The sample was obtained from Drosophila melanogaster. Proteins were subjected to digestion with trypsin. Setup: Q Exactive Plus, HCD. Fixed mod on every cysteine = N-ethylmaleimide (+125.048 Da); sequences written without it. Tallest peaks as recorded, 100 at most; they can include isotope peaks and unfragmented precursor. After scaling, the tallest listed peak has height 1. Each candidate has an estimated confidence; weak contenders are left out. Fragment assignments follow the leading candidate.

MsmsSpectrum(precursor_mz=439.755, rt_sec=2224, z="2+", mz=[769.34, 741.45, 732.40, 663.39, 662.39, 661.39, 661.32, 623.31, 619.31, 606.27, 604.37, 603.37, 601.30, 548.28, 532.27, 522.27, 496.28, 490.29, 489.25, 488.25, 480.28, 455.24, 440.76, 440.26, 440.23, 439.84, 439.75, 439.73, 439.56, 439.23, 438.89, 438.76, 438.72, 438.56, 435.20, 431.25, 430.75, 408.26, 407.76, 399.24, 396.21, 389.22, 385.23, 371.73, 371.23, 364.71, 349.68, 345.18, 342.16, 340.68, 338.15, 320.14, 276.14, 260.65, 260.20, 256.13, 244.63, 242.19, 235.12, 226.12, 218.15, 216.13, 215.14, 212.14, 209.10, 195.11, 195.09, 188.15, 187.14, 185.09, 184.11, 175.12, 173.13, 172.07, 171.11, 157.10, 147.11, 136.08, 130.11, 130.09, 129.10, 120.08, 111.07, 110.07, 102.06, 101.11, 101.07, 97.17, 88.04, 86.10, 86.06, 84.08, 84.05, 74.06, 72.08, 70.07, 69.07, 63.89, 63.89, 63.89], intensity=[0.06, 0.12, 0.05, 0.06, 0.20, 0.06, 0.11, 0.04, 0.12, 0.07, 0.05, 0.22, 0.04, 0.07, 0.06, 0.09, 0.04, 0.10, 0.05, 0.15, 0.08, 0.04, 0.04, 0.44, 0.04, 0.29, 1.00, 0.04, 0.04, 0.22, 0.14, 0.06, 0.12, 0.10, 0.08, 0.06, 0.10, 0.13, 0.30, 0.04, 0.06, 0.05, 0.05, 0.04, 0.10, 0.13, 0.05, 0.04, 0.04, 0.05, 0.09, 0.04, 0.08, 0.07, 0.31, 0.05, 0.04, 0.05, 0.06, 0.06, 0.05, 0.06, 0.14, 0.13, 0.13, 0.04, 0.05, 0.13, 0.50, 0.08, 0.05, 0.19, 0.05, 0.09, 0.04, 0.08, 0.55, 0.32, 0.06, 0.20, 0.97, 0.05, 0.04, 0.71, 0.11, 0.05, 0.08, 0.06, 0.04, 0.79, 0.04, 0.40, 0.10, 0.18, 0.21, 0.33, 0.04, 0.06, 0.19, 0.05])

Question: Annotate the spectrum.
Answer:
mz,ion
147.11,y1 +K
260.20,y2 +L
490.29,y4 +TE
603.37,y5 +L
276.14,b2 +M[Oxidation]K
389.22,b3 +L
619.31,b5 +TE
732.40,b6 +L
129.10,y1-18
130.09,y1-17
242.19,y2-18
371.23,y3-18
212.14,b2-64
601.30,b5-18
407.76,prec-64^2
430.75,prec-18^2
439.75,prec^2
74.06,Imm-T
84.05,Imm-E-18
84.08,Imm-K-17
86.10,Imm-L/I
101.11,Imm-K
102.06,Imm-E
130.11,y1-18 M+1
408.26,prec-64^2 M+1
431.25,prec-18^2 M+1
440.26,prec^2 M+1
440.76,prec^2 M+2
604.37,y5 M+1

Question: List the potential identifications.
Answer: M[Oxidation]KLTELK, 90%

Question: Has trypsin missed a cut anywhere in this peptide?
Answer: 1 missed, following K2.

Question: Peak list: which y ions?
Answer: y1, y2, y4 and y5.

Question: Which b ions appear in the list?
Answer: b2, b3, b5 and b6.

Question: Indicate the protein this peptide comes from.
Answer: Protein lava lamp (lva, Q8MSS1), residues 230 to 236.